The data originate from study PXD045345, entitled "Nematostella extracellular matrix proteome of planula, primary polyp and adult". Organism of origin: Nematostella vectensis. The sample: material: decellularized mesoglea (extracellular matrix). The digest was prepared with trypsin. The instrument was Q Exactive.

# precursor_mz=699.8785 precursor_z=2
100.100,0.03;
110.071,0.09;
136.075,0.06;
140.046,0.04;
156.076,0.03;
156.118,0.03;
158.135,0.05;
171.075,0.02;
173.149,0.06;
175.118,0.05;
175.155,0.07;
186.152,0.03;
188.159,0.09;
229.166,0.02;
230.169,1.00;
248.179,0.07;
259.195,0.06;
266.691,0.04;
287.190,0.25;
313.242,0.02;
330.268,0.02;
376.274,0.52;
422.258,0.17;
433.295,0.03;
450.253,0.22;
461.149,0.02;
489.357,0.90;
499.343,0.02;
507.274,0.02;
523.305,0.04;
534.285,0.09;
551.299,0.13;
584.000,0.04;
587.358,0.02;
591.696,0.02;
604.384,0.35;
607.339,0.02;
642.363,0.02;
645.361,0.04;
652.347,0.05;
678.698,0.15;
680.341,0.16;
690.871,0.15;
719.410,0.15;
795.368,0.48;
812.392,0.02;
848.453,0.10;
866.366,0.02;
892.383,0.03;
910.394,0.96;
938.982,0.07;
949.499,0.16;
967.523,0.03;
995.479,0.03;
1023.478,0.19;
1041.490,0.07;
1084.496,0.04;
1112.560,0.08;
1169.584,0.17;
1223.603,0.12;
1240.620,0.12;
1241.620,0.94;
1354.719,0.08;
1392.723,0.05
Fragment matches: 376.27: y1, 489.36: y2, 604.38: y3, 719.41: y4, 848.45: y5, 949.50: y6, 1112.56: y7, 287.19: b1, 450.25: b2, 551.30: b3, 680.34: b4, 795.37: b5, 910.39: b6, 1023.48: b7, 587.36: y3-NH3, 892.38: b6-H2O, 259.20: a1, 422.26: a2, 523.31: a3, 652.35: a4, 995.48: a7, 690.87: p-H2O(2+), 461.15: internal-TEDD, 136.08: imm. Y, 230.17: whole tag
Peptide: (+229.16)-GYTEDDIK(+229.16) [almost certain]
Modifications: a TMT 6/10/11-plex tag on the N-terminus and a TMT 6/10/11-plex tag on K8
Formula: C56[13C]8H101N11[15N]2O21
Mass error: -1.4 ppm
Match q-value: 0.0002
Organism: Nematostella vectensis
Observed mass: 1397.742 Da
Order not fixed by the main ion series: none